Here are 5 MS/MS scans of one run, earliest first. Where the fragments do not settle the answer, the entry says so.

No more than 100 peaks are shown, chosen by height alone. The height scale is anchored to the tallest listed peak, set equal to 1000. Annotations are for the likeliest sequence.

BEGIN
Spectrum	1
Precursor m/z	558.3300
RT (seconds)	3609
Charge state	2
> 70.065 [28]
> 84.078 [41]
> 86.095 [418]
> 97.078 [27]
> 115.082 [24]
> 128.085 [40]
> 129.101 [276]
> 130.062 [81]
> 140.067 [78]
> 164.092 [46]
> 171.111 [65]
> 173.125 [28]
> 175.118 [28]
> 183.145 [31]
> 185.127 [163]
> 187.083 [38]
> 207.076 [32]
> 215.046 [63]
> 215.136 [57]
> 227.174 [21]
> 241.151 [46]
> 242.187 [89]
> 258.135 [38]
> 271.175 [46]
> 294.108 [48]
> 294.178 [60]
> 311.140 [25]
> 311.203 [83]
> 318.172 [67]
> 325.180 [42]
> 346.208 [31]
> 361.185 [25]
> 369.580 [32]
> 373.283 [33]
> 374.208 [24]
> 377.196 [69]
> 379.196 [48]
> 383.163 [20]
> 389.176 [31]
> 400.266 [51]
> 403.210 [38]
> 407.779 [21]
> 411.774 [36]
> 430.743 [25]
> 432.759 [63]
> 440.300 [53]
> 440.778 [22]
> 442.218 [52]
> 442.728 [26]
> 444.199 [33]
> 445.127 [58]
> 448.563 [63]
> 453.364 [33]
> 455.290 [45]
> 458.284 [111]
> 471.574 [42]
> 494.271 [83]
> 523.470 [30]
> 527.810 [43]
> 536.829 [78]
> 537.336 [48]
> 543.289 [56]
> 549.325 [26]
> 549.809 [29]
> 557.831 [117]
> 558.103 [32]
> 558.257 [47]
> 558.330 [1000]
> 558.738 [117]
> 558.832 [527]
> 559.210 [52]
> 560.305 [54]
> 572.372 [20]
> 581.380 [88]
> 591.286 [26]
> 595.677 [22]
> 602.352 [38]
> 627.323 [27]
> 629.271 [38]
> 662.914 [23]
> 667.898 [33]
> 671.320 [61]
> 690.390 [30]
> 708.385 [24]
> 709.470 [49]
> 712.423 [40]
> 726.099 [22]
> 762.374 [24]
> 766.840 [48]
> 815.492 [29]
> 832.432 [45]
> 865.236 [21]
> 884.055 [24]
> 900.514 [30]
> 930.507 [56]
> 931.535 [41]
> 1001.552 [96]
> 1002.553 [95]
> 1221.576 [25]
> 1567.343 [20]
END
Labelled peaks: none
Proposed sequence: none found

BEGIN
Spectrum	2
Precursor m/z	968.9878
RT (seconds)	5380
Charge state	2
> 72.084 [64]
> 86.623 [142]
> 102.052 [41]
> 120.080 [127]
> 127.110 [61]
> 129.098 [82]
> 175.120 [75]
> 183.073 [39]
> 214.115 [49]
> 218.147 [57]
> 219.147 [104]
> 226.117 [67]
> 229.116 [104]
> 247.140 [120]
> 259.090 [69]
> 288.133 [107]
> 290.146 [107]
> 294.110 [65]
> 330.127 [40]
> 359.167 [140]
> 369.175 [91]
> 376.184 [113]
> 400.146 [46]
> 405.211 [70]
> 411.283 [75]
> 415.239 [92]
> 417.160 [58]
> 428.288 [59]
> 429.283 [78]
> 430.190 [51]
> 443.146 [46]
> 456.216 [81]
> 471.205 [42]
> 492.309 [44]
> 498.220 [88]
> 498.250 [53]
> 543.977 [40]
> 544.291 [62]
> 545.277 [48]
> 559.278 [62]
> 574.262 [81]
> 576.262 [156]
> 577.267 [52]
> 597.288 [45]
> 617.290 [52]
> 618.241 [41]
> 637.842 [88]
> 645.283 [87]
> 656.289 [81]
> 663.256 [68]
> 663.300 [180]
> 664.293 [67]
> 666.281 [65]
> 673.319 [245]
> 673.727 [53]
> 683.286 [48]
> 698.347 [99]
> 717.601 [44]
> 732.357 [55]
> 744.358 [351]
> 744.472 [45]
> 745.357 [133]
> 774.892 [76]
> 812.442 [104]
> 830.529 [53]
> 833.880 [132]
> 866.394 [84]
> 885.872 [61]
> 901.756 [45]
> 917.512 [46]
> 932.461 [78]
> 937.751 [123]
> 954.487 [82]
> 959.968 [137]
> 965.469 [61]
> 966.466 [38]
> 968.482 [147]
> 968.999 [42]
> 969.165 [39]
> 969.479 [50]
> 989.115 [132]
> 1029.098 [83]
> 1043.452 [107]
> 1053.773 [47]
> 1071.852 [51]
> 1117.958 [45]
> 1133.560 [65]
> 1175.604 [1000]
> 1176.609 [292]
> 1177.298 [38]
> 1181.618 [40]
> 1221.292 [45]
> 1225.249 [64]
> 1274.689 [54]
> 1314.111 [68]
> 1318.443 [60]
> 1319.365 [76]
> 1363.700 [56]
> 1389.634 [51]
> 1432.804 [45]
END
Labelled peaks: none
Proposed sequence: unassigned

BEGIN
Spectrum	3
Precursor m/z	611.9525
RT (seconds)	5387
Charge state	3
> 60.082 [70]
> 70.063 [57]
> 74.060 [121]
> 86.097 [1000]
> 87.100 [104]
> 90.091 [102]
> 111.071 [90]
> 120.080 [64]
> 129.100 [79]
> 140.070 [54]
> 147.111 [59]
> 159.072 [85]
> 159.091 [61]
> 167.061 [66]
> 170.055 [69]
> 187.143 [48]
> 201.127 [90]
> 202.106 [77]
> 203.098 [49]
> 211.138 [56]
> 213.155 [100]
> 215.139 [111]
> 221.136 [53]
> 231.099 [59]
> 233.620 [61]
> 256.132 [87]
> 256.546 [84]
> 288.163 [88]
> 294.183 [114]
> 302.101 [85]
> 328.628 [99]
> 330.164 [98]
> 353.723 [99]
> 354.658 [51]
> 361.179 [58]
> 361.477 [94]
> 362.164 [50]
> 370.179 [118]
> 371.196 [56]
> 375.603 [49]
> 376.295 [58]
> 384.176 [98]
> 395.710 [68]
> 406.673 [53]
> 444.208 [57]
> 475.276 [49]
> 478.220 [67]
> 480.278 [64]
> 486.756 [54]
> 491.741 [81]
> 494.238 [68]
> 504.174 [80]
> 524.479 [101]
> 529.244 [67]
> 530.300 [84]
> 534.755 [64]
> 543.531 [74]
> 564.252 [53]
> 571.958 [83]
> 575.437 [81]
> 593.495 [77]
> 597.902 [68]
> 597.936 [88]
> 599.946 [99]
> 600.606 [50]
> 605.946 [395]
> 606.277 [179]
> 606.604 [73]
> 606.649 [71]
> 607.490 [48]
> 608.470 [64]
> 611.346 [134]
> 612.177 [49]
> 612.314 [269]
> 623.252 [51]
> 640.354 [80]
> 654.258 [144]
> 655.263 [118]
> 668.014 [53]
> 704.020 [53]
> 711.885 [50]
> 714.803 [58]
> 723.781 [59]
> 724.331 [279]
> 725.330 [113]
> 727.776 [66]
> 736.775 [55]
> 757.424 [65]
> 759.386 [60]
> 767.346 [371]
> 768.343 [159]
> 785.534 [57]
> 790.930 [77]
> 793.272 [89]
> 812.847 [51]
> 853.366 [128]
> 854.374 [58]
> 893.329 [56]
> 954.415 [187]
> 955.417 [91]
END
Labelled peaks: none
Proposed sequence: no reliable match

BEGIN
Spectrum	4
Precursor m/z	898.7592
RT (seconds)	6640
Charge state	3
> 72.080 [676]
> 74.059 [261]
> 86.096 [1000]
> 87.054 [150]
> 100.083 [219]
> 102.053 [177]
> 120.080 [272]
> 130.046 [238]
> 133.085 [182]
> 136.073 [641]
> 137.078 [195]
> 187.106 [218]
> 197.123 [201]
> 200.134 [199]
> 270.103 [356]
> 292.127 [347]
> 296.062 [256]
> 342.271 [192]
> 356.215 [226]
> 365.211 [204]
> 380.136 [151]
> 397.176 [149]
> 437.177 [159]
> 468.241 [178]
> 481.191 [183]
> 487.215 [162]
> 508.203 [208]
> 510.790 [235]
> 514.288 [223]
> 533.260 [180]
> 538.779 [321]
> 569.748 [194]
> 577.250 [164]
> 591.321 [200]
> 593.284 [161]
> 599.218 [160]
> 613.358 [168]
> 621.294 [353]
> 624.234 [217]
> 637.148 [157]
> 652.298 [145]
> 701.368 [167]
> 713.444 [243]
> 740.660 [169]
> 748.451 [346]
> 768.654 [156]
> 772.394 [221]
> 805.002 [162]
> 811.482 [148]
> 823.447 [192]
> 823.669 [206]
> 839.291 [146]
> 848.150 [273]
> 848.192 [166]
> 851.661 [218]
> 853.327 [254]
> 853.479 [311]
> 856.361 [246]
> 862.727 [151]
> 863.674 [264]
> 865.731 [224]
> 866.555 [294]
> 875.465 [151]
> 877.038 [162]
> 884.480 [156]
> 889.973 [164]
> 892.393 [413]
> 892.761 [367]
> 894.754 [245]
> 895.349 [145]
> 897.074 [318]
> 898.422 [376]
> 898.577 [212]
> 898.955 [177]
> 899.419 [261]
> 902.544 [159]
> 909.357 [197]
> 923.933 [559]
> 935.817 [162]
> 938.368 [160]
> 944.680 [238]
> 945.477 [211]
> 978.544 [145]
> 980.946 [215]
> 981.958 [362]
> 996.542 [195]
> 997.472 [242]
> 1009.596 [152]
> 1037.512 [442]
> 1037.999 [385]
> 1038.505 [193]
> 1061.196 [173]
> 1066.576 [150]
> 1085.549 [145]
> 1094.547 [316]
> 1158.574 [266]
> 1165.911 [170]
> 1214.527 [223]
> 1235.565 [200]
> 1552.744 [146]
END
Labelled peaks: none
Proposed sequence: no peptide assigned

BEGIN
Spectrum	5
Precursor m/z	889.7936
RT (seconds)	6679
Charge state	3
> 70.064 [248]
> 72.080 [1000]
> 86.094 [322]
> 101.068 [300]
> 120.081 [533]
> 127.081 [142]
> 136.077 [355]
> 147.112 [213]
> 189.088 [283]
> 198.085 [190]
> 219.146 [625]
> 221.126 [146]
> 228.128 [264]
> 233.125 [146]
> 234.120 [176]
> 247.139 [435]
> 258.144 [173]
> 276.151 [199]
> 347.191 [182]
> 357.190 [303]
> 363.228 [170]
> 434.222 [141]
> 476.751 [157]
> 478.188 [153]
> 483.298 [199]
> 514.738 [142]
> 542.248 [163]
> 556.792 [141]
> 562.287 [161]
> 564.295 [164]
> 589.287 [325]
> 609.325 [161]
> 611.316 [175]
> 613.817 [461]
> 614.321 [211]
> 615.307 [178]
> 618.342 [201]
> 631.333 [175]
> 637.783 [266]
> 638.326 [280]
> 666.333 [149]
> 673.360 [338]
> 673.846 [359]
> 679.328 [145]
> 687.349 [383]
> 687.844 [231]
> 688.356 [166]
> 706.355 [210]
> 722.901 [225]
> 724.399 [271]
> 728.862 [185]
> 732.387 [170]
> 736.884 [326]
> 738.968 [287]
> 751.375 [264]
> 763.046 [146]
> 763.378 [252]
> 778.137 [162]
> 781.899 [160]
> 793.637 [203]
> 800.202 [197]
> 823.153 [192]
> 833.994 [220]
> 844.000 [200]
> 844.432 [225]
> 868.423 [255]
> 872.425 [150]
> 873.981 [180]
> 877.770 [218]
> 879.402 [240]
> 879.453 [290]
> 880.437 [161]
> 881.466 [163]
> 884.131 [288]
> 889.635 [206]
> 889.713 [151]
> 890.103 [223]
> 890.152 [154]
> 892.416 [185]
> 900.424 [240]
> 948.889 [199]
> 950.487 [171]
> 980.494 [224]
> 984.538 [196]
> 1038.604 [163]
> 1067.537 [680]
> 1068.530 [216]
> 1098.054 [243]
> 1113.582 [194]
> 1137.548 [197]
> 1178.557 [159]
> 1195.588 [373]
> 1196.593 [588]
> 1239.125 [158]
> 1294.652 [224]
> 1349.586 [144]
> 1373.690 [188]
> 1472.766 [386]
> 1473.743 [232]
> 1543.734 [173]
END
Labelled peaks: none
Proposed sequence: unidentified

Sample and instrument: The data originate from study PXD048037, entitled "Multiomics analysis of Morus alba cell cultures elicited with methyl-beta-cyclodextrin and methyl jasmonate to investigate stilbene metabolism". The sample comes from Morus alba. Lyophilized cells washed, phenol protein extraction, methanol/ammonium acetate precipitation, trypsin digestion, C18 cleanup; Agilent 1290 UHPLC with AdvanceBio Peptide mapping column, 3-40% ACN gradient, 6550 iFunnel Q-TOF, Auto MS/MS top 20, label-free. Conditions of this sample: material: suspension culture cells; extract: total protein, phenol extraction, tryptic digest. Enzyme: trypsin. The peptide ions were fragmented by CID; the mass spectrometer was 6550 iFunnel Q-TOF LC/MS.